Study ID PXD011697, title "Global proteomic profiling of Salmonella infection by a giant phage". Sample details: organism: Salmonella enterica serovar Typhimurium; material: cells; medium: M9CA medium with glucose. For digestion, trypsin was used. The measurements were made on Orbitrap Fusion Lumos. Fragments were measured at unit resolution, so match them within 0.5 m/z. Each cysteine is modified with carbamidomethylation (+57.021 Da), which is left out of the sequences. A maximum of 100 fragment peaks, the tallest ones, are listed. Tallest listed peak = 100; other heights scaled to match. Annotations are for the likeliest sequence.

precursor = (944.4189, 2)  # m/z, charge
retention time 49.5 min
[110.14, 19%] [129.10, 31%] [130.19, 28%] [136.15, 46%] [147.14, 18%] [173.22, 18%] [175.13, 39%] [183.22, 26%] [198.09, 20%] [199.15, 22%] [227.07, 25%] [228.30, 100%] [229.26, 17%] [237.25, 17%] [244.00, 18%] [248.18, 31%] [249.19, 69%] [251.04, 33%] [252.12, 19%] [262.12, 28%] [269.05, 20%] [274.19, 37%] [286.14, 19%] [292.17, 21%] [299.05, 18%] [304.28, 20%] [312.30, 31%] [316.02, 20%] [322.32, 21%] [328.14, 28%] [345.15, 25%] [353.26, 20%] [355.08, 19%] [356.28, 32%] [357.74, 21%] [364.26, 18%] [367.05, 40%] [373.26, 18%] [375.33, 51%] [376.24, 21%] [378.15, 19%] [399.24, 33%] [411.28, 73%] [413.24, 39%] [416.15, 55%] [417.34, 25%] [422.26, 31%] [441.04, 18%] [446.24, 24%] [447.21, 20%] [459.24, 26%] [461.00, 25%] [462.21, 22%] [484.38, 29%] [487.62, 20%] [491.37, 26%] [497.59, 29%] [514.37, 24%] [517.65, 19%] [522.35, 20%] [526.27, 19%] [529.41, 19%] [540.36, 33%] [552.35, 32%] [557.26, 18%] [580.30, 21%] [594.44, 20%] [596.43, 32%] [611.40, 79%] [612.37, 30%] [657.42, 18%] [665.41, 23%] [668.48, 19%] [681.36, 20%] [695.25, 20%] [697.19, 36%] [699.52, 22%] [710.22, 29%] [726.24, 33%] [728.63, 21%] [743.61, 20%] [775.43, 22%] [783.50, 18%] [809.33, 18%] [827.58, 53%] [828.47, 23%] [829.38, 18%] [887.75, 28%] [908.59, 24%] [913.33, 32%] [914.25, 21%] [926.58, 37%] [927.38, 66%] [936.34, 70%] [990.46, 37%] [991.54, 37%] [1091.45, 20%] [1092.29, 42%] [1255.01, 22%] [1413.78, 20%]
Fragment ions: 147.14 (y1 +K), 248.18 (y2 +T), 411.28 (y3 +Y), 540.36 (y4 +E), 611.40 (y5 +A), 726.24 (y6 +D), 827.58 (y7 +T), 990.46 (y8 +Y), 1091.45 (y9 +T), 228.30 (b2 +IN), 375.33 (b3 +M(ox)), 129.10 (y1-H2O), 522.35 (y4-H2O), 594.44 (y5-NH3), 459.24 (b4-NH3), 529.41 (b5-H2O), 936.34 (prec-NH3 2+), 136.15 (imm(Y)), 612.37 (y5 M+1), 828.47 (y7 M+1)
Likeliest peptide: INM(ox)TASYTYTDAEYTK [99%]
Mods: oxidation on M3 | Molecular formula: C82H122N18O31S | Calculated monoisotopic mass: 1886.8244 Da | Precursor error: -0.6 ppm | Bonds covered: 11 of 15 | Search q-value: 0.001 | Cleavage: one end was not made by the enzyme | Residues the ladder does not order: I1-N2, T4-Y7